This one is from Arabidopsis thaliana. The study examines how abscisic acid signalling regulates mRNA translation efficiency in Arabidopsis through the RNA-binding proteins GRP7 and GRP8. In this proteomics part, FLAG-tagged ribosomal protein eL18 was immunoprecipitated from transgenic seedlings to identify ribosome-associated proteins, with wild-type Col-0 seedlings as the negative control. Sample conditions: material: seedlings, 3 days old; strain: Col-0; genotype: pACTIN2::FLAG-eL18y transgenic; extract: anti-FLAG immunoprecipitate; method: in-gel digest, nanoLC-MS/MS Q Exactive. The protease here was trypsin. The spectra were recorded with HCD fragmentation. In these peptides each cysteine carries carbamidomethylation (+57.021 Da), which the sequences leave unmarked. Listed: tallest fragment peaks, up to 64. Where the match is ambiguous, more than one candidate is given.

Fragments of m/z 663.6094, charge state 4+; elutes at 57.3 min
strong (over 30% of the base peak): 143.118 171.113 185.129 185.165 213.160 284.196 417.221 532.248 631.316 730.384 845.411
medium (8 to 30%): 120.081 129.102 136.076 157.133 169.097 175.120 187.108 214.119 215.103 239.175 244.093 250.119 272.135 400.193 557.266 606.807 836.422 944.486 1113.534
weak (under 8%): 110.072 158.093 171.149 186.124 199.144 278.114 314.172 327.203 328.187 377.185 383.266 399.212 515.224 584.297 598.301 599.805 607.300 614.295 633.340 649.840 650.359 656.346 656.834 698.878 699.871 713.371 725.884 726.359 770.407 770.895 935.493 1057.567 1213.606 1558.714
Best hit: VALVNYGEDHGKLVVIVDVVDQNR
Confidence in the match: 99%
Monoisotopic mass: 2650.4079 Da; Cleavages seen: 11 of 23; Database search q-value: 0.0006; Observed mass: 2650.408 Da; Residues the ladder does not order: V1-A2, N5-V15, Q22-N23
Identified fragments: 175.12 = y1 | 417.22 = y3 | 532.25 = y4 | 631.32 = y5 | 730.38 = y6 | 845.41 = y7 | 944.49 = y8 | 1057.57 = y9 | 171.11 = b2 | 284.20 = b3 | 383.27 = b4 | 158.09 = y1-NH3 | 272.14 = y2-NH3 | 399.21 = y3-H2O | 400.19 = y3-NH3 | 515.22 = y4-NH3 | 614.30 = y5-NH3 | 143.12 = a2 | 157.13 = AL-CO internal | 171.15 = VV-CO internal | 185.13 = AL internal | 185.17 = LV-CO internal | 186.12 = GK internal | 187.11 = VD-CO internal | 199.14 = VV internal | 213.16 = LV internal | 214.12 = VN internal | 215.10 = VD internal | 244.09 = DQ internal | 250.12 = NY-CO internal | 278.11 = NY internal | 314.17 = VDV internal | 327.20 = LVN internal | 328.19 = IVD internal | 377.19 = VNY internal | 110.07 = imm H | 136.08 = imm Y